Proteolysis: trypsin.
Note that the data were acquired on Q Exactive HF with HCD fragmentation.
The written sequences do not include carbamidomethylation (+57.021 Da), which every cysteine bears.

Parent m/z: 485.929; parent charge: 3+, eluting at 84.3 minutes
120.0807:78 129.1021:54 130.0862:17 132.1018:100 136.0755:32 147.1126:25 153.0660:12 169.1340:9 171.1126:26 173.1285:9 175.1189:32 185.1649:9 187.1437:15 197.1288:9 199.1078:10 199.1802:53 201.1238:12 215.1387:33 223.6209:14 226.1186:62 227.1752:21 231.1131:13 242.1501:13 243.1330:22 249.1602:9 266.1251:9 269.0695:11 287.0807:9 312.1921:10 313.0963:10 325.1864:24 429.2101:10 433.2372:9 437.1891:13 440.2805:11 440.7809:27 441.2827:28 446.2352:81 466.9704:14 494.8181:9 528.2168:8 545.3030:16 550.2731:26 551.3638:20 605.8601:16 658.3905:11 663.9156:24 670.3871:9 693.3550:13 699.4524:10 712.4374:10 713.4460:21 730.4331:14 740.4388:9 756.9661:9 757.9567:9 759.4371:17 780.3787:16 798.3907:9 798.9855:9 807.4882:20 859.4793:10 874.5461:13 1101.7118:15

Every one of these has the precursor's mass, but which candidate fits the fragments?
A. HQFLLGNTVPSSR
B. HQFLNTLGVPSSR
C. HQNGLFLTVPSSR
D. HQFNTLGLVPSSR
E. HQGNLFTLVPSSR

(E)
Looking at matched b and y ions, we get 5 for A, 5 for B, 8 for C, 7 for D and 10 for E.

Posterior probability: 99%
Assigned peaks: 120.0807 [F immonium] | 175.1189 [y1] | 223.6209 [y4++] | 266.1251 [b2] | 429.2101 [y4-NH3] | 437.1891 [b4] | 446.2352 [y4] | 545.3030 [y5] | 550.2731 [b5] | 658.3905 [y6] | 759.4371 [y7] | 780.3787 [b7-H2O] | 798.3907 [b7]